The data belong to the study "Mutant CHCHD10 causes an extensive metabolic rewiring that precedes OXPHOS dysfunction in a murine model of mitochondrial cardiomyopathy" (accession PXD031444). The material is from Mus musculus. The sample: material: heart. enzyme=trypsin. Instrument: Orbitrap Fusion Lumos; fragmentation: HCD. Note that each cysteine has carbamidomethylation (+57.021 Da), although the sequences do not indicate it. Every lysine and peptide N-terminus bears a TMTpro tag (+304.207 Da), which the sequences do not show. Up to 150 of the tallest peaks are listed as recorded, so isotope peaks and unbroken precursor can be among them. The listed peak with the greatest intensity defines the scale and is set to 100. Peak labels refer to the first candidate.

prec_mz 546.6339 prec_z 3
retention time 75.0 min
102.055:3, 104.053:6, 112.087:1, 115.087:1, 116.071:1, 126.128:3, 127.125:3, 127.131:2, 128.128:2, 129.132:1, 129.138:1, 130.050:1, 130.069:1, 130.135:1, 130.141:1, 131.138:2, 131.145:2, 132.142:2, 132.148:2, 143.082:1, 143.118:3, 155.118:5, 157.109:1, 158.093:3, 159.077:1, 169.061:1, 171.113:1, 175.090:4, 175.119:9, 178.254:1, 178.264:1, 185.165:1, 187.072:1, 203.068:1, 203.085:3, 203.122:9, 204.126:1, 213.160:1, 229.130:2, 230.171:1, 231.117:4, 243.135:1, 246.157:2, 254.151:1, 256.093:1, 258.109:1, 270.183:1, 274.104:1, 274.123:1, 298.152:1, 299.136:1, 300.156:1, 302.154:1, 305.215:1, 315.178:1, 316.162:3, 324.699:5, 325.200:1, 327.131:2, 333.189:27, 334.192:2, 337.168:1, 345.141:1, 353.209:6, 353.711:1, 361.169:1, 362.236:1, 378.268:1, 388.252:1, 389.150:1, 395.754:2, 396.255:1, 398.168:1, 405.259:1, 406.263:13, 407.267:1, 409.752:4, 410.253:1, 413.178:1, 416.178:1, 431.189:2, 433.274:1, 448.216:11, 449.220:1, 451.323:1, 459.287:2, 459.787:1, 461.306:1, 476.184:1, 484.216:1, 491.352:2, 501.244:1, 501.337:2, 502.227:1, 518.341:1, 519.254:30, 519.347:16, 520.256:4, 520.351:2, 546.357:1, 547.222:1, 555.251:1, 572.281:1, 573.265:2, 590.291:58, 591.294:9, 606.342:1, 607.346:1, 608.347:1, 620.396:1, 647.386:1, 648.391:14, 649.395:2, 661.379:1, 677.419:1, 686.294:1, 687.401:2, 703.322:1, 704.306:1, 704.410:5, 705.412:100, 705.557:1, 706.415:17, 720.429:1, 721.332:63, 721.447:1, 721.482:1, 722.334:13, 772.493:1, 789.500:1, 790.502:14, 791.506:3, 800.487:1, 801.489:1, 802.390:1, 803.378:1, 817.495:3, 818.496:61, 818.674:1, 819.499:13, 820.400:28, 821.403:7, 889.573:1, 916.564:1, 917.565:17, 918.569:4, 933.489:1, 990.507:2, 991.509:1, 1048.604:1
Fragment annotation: 102.055 immonium E | 104.053 immonium M | 112.087 immonium R-NH3 | 115.087 int. AA-CO | 126.128 reporter ion | 127.125 reporter ion | 127.131 reporter ion | 128.128 reporter ion | 129.132 reporter ion | 129.138 reporter ion | 130.135 reporter ion | 130.141 reporter ion | 131.138 reporter ion | 131.145 reporter ion | 132.142 reporter ion | 132.148 reporter ion | 143.082 int. AA | 143.118 int. GI-CO | 157.109 y1-H2O | 158.093 y1-NH3 | 159.077 int. SA | 169.061 int. EG-H2O | 171.113 int. GI | 175.090 int. MA-CO | 175.119 y1 | 185.165 int. IV-CO | 187.072 int. EG | 203.068 int. DS | 203.085 int. MA | 203.122 int. VM-CO | 204.126 int. VM-CO+i | 213.160 int. IV | 229.130 y2-NH3 | 231.117 int. VM | 243.135 int. IE | 246.157 y2 | 256.093 int. ADS-H2O | 258.109 int. AAD | 270.183 int. GIV | 274.104 int. ADS | 274.123 int. MAA | 300.156 int. IEG | 302.154 int. VMA | 305.215 cleaved tag | 315.178 y3-H2O | 316.162 y3-NH3 | 333.189 y3 | 334.192 y3+i | 345.141 int. AADS | 361.169 y7^2 | 378.268 a1 | 389.150 int. MAAD | 406.263 b1 | 407.267 b1+i | 431.189 y4-NH3 | 448.216 y4 | 449.220 y4+i | 491.352 a2 | 501.244 y5-H2O | 501.337 b2-H2O | 502.227 y5-NH3 | 519.254 y5 | 519.347 b2 | 520.256 y5+i | 520.351 b2+i | 572.281 y6-H2O | 573.265 y6-NH3 | 590.291 y6 | 591.294 y6+i | 620.396 a3 | 648.391 b3 | 649.395 b3+i | 677.419 a4 | 687.401 b4-H2O | 703.322 y7-H2O | 704.306 y7-NH3 | 705.412 b4 | 706.415 b4+i | 721.332 y7 | 722.334 y7+i | 790.502 a5 | 791.506 a5+i | 800.487 b5-H2O | 801.489 b5-H2O+i | 802.390 y8-H2O | 803.378 y8-NH3 | 818.496 b5 | 819.499 b5+i | 820.400 y8 | 821.403 y8+i | 889.573 a6 | 917.565 b6 | 918.569 b6+i | 933.489 y9 | 990.507 y10 | 991.509 y10+i | 1048.604 b7
Assignment: TIEGIVMAADSAR (0.99)
PTMs: only the fixed ones
Monoisotopic mass: 1636.8779 Da
Precursor mass error: +1.2 ppm
Explained intensity: 91%
Cleavages seen: 12 of 12
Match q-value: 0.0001
Protein: Sarcalumenin (Srl, Q7TQ48)
Observed mass: 1636.880 Da
Stretches of unproven order: none